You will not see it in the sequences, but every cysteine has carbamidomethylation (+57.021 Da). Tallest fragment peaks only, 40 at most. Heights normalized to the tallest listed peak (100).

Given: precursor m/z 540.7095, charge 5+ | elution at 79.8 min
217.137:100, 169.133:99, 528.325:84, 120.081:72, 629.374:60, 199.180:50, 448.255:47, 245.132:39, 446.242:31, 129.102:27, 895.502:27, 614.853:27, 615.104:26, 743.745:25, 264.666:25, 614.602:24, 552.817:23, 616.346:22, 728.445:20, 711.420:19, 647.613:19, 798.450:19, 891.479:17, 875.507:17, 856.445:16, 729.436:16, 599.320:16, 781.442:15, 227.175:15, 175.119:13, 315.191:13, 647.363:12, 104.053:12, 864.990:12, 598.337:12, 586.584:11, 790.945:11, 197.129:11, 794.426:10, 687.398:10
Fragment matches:
ion	m/z
y1	175.119
y4	528.325
y4^2	264.666
y5	629.374
y5^2	315.191
y6	728.445
y7	875.507
y11^2	687.398
y18^3	743.745
y19^3	781.442
b2	245.132
y6-NH3	711.420
a2	217.137
internal-LI-CO	199.180
internal-LI	227.175
imm M	104.053
imm F	120.081
Plausible peptides:
1. LMLINEKEELLKELQFVTPQKR | 90%
Error: +0.7 ppm; Share of listed intensity explained: 52%; From protein: Protein WWC2 (WWC2, Q6AWC2); Position in protein: 345-366; Neutral mass: 2698.511 Da

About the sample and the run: The sample is from Homo sapiens. Conditions of this sample: extract: whole proteome; method: triplex SILAC (light/medium/heavy), basic reversed-phase fractionation, Q Exactive; silac mix: light DMSO, medium lenalidomide 1 uM, heavy lenalidomide 10 uM; fraction: 02. Proteolytic enzyme: trypsin. Fragmentation technique: HCD.